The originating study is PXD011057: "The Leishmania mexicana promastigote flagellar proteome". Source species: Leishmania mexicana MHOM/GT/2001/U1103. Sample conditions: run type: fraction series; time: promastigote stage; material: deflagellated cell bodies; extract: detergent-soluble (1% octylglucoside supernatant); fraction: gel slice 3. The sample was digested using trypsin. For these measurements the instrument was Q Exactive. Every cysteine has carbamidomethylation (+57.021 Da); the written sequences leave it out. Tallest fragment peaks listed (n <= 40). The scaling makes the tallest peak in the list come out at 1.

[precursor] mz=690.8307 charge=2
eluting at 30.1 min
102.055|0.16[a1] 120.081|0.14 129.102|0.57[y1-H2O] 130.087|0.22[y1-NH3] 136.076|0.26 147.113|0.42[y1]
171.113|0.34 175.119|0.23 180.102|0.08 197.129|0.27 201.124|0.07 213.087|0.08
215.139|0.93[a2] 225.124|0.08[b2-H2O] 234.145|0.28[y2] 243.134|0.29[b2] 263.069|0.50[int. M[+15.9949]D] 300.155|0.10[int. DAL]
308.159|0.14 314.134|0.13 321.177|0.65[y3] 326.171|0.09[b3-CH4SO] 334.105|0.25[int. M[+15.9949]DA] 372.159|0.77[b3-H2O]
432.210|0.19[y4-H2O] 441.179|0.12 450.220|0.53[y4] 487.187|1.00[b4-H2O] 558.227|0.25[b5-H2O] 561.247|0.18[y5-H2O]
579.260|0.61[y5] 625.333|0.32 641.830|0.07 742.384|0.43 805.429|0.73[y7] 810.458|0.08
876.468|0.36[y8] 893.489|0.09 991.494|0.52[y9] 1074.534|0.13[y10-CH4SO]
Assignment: ELM[+15.9949]DALLEESSK - confident, 99%
Mods: oxidation on M3
Formula: C57H97N13O24S
Calculated mass: 1379.6490 Da
Error: -1.6 ppm
Intensity explained: 78%
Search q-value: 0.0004
Species: Leishmania mexicana
Measured neutral mass: 1379.647 Da
Residues the ladder does not order: E1-L2